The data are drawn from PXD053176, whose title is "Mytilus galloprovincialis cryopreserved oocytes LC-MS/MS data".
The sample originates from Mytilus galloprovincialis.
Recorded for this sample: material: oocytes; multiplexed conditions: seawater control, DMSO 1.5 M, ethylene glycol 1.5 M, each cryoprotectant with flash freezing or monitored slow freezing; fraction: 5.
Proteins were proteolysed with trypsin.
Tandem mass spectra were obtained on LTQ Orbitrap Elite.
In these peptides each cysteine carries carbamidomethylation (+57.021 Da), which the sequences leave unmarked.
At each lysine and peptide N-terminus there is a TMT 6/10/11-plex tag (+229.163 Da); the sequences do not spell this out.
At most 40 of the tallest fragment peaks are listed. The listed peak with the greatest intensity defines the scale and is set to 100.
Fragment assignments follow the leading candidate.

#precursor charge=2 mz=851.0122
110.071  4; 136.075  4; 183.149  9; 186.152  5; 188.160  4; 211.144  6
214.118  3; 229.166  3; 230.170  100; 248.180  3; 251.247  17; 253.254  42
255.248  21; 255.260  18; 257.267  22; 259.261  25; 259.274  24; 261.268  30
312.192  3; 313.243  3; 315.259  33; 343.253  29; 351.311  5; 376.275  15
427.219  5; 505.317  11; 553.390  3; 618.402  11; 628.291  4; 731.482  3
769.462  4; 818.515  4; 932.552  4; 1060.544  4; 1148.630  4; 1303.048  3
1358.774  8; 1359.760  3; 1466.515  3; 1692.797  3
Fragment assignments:
376.28 y1
505.32 y2
618.40 y3
731.48 y4
818.52 y5
932.55 y6
1148.63 y8
1358.77 y10
343.25 b1
553.39 b3
769.46 b5
315.26 a1
312.19 internal PLT
427.22 internal PLTD
628.29 internal PLTDNS
230.17 whole tag
Suggested sequence: IPLTDNSIIEK, probability 0.99
Modifications: only the fixed ones
Elemental formula: C71[13C]8H135N15[15N]2O23
Error: -1.6 ppm
Backbone bonds with an ion: 8 of 10
From protein: Large ribosomal subunit protein uL30 (MGAL_10B033177, A0A8B6E6I0)
Position in protein: 175-185
Residues the ladder does not order: P2-L3, T4-D5